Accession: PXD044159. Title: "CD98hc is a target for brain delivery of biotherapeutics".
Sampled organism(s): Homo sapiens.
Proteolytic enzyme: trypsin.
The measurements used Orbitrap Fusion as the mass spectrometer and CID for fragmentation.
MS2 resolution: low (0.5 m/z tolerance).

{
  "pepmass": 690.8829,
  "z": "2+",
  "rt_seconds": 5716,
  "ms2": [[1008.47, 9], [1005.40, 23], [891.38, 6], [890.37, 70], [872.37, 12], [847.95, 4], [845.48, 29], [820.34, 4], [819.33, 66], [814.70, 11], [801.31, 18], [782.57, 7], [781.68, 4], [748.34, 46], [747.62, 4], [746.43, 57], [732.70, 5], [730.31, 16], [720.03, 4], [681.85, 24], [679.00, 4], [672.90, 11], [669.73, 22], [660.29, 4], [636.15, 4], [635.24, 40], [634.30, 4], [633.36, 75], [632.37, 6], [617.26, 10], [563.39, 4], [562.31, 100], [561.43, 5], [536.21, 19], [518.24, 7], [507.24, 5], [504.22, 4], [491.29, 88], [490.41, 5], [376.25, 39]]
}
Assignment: SGDLYVLAADK[TMT6plex]
Confidence: 0.99
Modified residues: a TMT 6/10/11-plex tag on K11
Elemental formula: C59[13C]4H102N13[15N]O20
Matched intensity: 89%
Backbone bonds with an ion: 8 of 10
Protein match: Isoleucine--tRNA ligase, mitochondrial (IARS2, Q9NSE4)
Location: 326-336
Protein's organism: Homo sapiens
Neutral mass: 1379.751 Da
Annotated peaks:
  376.25 y1 +K[TMT6plex]
  491.29 y2 +D
  562.31 y3 +A
  633.36 y4 +A
  746.43 y5 +L
  845.48 y6 +V
  1008.47 y7 +Y
  561.43 y8++ +L
  536.21 b5
  635.24 b6 +V
  748.34 b7 +L
  819.33 b8 +A
  890.37 b9 +A
  1005.40 b10 +D
  518.24 b5-H2O
  617.26 b6-H2O
  730.31 b7-H2O
  801.31 b8-H2O
  872.37 b9-H2O
  681.85 precursor-H2O++
  563.39 y3 isotope
  634.30 y4 isotope
  636.15 b6 isotope
  747.62 y5 isotope
  820.34 b8 isotope
  891.38 b9 isotope